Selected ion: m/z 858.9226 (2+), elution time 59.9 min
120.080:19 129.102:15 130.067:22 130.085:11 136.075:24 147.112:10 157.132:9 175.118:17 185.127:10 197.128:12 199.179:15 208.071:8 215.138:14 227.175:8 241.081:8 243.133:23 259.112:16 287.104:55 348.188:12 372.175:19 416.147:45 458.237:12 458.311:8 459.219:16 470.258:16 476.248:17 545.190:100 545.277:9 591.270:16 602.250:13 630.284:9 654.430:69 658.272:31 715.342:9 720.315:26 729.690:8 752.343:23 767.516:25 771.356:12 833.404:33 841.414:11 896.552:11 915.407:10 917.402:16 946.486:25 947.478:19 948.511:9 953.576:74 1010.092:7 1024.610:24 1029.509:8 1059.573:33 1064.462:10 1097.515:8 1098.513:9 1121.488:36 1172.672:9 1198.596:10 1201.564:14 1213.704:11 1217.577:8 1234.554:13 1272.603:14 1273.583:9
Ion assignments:
- y1 +K, 147.112
- y3 +NS, 348.188
- y4 +Q, 476.248
- y5 +D, 591.270
- y6 +E, 720.315
- y7 +L, 833.404
- y8 +L, 946.486
- y9 +L, 1059.573
- y10 +I, 1172.672
- b2 +[Delta:H(2)C(2)]-ME, 287.104
- b3 +E, 416.147
- b4 +E, 545.190
- b5 +I, 658.272
- b6 +L, 771.356
- y1-H2O, 129.102
- y1-NH3, 130.085
- y4-H2O, 458.237
- y4-NH3, 459.219
- a1, 130.067
- a2, 259.112
- a5, 630.284
- int. IL-CO, 199.179
- int. EI-CO, 215.138
- int. IL, 227.175
- int. EI, 243.133
- int. EEI, 372.175
Candidates:
1. [Delta:H(2)C(2)]-MEEEILLLEDQNSK - 0.90
PTMs: an acetaldehyde adduct on the N-terminus
Intensity explained: 49%
Bond coverage: 11 of 13
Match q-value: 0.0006

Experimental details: Enzyme: trypsin. Spectra were acquired by HCD fragmentation; the instrument was Orbitrap Fusion Lumos.